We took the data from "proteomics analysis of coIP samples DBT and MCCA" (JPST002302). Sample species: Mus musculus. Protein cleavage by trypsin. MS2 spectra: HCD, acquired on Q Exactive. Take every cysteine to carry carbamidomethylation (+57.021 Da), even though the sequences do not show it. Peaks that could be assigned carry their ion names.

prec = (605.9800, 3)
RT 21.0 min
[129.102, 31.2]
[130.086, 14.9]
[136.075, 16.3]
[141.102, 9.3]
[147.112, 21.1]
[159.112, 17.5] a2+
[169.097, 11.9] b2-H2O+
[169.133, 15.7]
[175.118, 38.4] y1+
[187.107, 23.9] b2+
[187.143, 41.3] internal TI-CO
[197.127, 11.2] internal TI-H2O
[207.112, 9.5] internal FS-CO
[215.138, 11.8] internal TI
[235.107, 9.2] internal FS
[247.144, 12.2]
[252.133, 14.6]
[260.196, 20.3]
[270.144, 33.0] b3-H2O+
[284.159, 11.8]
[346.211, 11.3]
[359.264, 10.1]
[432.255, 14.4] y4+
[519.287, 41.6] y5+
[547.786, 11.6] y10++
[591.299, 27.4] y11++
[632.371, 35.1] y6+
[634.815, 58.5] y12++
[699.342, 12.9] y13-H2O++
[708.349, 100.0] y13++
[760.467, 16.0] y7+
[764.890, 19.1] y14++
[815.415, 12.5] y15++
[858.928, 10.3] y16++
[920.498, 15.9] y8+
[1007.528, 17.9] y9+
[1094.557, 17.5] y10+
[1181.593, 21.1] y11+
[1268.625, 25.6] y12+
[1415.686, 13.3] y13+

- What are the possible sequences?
  VSTIFSSSSCKLSGLSR (prob. 99%)

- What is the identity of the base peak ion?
  The ion at m/z 708.349 is y13++, corresponding to the last 13 residues (FSSSSCKLSGLSR), charge 2+.

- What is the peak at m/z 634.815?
  What appears at m/z 634.815 is y12++, namely the last 12 residues (SSSSCKLSGLSR), charge 2+.

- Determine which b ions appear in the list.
  b2.

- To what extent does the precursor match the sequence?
  Calc. m/z 605.9805, error -0.8 ppm.